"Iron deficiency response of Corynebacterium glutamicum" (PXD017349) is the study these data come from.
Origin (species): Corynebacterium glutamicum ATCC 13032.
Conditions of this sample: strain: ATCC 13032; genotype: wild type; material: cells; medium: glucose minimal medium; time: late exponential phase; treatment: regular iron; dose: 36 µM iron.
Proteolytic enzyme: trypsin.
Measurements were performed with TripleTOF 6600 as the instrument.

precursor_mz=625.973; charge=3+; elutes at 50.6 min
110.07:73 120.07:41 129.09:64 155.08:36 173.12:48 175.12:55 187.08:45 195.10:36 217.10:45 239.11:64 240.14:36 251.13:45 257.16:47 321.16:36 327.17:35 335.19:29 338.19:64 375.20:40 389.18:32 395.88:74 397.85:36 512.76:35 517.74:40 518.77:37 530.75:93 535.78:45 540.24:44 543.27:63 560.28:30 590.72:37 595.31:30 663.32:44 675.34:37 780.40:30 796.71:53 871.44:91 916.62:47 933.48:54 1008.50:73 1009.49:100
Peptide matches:
1. AGSSDVTHLHGSLFEYR (low, 60%)
Measured neutral mass: 1874.897 Da
Fragment matches:
mz,ion
871.44,y7
1008.50,y8
110.07,imm(H)
175.12,y1
321.16,y2-NH3